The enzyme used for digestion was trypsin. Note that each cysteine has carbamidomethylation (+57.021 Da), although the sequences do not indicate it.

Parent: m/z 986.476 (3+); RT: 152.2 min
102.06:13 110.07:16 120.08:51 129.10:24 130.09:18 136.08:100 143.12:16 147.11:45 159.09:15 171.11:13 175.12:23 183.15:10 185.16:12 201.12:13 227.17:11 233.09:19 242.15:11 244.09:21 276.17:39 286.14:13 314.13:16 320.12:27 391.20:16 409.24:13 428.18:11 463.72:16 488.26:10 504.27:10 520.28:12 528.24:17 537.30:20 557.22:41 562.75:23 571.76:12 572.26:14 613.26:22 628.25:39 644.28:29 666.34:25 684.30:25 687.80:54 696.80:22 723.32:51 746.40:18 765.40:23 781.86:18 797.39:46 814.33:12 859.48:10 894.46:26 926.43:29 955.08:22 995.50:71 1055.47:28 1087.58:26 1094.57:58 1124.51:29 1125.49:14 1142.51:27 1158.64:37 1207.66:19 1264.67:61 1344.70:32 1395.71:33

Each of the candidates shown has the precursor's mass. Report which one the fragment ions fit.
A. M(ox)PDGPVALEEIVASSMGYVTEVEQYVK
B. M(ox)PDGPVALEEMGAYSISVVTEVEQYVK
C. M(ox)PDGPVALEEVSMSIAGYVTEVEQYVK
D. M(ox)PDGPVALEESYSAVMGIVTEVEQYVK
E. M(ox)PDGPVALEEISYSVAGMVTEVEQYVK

Answer: D

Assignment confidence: very high
Identified fragments: 102.06 immonium E | 129.10 y1-18 | 130.09 y1-17 | 136.08 immonium Y | 143.12 int. VA-28 | 147.11 y1 | 171.11 int. VA | 201.12 int. VT | 391.20 int. QYV | 409.24 y3 | 520.28 y4-17 | 537.30 y4 | 613.26 b6 | 666.34 y5 | 684.30 b7 | 765.40 y6 | 797.39 b8 | 894.46 y7 | 926.43 b9 | 995.50 y8 | 1055.47 b10 | 1094.57 y9 | 1142.51 b11 | 1207.66 y10 | 1264.67 y11 | 1395.71 y12